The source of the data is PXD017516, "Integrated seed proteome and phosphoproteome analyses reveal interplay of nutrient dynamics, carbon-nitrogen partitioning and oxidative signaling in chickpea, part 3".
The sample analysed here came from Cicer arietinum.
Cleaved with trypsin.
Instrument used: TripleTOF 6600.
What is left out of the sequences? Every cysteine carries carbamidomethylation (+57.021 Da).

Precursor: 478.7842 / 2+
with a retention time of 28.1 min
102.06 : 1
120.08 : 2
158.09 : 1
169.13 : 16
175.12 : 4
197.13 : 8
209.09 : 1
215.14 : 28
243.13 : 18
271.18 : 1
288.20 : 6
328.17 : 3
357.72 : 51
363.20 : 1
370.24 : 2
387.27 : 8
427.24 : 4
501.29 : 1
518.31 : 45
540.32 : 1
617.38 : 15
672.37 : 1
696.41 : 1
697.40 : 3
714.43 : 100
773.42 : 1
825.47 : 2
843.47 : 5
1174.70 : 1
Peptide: IEPVMVLR
Match probability: 99%
Modifications: none; Calculated monoisotopic mass: 955.5525 Da; Mass error: +1.4 ppm; Share of listed intensity explained: 97%; Bonds covered: 7 of 7; Observed mass: 955.554 Da
Matched peaks:
102.06: immonium E
169.13: internal PV-CO
175.12: y1
197.13: internal PV
215.14: a2
243.13: b2
271.18: y2-NH3
288.20: y2
328.17: internal PVM
357.72: y6^2
370.24: y3-NH3
387.27: y3
427.24: internal PVMV
501.29: y4-NH3
518.31: y4
540.32: internal PVMVL
617.38: y5
697.40: y6-NH3
714.43: y6
825.47: y7-H2O
843.47: y7